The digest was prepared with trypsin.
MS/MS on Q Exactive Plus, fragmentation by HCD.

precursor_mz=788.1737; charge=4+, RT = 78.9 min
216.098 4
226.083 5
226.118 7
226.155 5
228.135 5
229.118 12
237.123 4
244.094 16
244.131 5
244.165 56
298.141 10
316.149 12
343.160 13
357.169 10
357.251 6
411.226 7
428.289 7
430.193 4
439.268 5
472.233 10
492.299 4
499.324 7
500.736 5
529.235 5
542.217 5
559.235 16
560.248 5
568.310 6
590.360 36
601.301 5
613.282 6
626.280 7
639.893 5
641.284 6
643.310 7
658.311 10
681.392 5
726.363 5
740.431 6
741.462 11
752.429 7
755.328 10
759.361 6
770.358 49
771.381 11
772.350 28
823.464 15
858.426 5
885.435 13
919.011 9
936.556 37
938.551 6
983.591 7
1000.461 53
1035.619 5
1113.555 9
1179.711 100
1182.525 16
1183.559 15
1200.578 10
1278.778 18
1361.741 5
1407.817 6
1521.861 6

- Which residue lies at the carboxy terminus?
  That is lysine (K).

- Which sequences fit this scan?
  DKLDGNELDLSLSDLNEVPVK(gg)ELAALPK
Confidence: firm
Alternative assignments: -

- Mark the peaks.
  1179.711 y10 | 244.165 y2 | 1000.461 b9 | 590.360 y10++ | 772.350 b7 | 1278.778 y11 | 244.094 int. NE | 1183.559 b11-NH3 | 885.435 b8 | 343.160 int. DLN | 229.118 int. LD | 316.149 int. DLS | 741.462 y7 | 472.233 b4 | 298.141 int. DLS-H2O | 755.328 b7-NH3 | 1200.578 b11 | 1113.555 b10 | 919.011 y16++ | 643.310 b6 | 752.429 y13-H2O++ | 983.591 y8 | 428.289 y4 | 226.118 b2-H2O | 626.280 b6-NH3 | 499.324 y5 | 1521.861 y13 | 357.251 y3 | 1407.817 y12 | 568.310 int. PVK(gg)E | 226.083 int. NE-H2O | 226.155 y2-H2O | 244.131 b2 | 681.392 int. PVK(gg)EL | 439.268 int. PVK(gg) | 228.135 int. LN | 639.893 y11++ | 500.736 b9++ | 216.098 int. NE-CO | 492.299 y8++ | 430.193 int. SDLN

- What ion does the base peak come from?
  The annotation at m/z 1179.711 is y10, which stands for the last 10 residues (PVKELAALPK), charge 1+.

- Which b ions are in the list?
  b2, b4, b6, b7, b8, b9, b10 and b11.

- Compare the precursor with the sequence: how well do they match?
  Calculation gives m/z 788.1699, hence an error of +4.9 ppm.

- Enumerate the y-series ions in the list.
  y2, y3, y4, y5, y7, y8, y10, y11, y12, y13 and y16.